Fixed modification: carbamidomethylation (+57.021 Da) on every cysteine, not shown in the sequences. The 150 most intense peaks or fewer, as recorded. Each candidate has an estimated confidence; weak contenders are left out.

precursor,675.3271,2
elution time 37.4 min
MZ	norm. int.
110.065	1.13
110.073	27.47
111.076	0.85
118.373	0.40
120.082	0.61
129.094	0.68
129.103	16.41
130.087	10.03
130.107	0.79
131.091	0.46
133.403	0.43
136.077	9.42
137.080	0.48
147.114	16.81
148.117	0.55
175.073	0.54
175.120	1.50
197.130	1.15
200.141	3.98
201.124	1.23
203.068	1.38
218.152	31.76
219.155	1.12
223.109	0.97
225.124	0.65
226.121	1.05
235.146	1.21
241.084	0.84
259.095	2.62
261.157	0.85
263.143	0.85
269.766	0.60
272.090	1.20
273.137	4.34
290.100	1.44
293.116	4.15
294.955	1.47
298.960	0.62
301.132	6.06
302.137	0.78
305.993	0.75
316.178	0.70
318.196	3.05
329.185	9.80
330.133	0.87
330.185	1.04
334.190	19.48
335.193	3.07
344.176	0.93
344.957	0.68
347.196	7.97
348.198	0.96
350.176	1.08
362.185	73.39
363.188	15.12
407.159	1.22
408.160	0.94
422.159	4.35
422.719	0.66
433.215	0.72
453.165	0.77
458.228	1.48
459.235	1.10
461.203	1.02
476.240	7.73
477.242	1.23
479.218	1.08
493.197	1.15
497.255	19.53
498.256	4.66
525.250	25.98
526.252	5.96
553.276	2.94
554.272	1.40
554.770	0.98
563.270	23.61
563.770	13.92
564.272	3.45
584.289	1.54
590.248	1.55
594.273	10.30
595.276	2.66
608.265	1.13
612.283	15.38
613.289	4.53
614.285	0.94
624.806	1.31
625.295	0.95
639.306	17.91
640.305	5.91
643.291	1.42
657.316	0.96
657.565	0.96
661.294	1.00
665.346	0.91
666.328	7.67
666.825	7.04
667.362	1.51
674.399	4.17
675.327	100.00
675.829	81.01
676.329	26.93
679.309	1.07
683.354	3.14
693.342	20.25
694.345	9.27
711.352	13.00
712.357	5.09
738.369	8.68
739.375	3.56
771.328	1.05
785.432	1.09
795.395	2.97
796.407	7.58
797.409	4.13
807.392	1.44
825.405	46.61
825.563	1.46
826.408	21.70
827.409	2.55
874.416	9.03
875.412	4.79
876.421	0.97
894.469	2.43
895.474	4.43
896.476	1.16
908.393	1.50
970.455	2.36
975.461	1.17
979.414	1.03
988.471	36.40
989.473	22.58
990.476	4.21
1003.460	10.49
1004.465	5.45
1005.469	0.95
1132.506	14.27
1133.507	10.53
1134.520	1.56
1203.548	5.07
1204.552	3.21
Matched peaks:
147.114 y(1) +K
218.152 y(2) +A
347.196 y(3) +E
476.240 y(4) +E
639.306 y(5) +Y
738.369 y(6) +V
825.405 y(7) +S
988.471 y(8) +Y
563.270 y(9)(2+) +H
225.124 b(2) +(pyro)-QL
362.185 b(3) +H
525.250 b(4) +Y
612.283 b(5) +S
711.352 b(6) +V
874.416 b(7) +Y
1003.460 b(8) +E
1132.506 b(9) +E
1203.548 b(10) +A
129.103 y(1)-H2O
130.087 y(1)-NH3
200.141 y(2)-H2O
201.124 y(2)-NH3
329.185 y(3)-H2O
458.228 y(4)-H2O
807.392 y(7)-H2O
970.455 y(8)-H2O
344.176 b(3)-H2O
594.273 b(5)-H2O
693.342 b(6)-H2O
197.130 a(2)
334.190 a(3)
497.255 a(4)
584.289 a(5)
683.354 a(6)
975.461 a(8)
666.328 precursor-H2O(2+)
675.327 precursor(2+)
235.146 int. VY-CO
241.084 int. EE-H2O
259.095 int. EE
263.143 int. VY
273.137 int. HY-CO
293.116 int. YE
301.132 int. HY
330.133 int. EEA
350.176 int. YSV
422.159 int. YEE
479.218 int. SVYE
493.197 int. YEEA
110.073 immonium H
136.077 immonium Y
111.076 immonium H M+1
130.107 y(1)-H2O M+1
131.091 y(1)-NH3 M+1
137.080 immonium Y M+1
148.117 y(1) M+1
219.155 y(2) M+1
302.137 int. HY M+1
330.185 y(3)-H2O M+1
335.193 a(3) M+1
348.198 y(3) M+1
363.188 b(3) M+1
477.242 y(4) M+1
498.256 a(4) M+1
526.252 b(4) M+1
563.770 y(9)(2+) M+1
564.272 y(9)(2+) M+2
595.276 b(5)-H2O M+1
613.289 b(5) M+1
640.305 y(5) M+1
666.825 precursor-H2O(2+) M+1
675.829 precursor(2+) M+1
676.329 precursor(2+) M+2
694.345 b(6)-H2O M+1
712.357 b(6) M+1
739.375 y(6) M+1
826.408 y(7) M+1
827.409 y(7) M+2
875.412 b(7) M+1
876.421 b(7) M+2
989.473 y(8) M+1
990.476 y(8) M+2
1004.465 b(8) M+1
1005.469 b(8) M+2
1133.507 b(9) M+1
1134.520 b(9) M+2
1204.552 b(10) M+1
Sequence: (pyro)-QLHYSVYEEAK
Chance of being right: 0.99
Runners-up: none close
Modified residues: cyclisation to pyroglutamate on the N-terminus
Chemical formula: C62H88N14O20
Precursor error: +7.2 ppm
Matched intensity: 92%
Taxon: Homo sapiens
Order not shown by the fragments: Q1-L2

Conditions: Origin (species): Homo sapiens. Tandem mass spectra were obtained by HCD.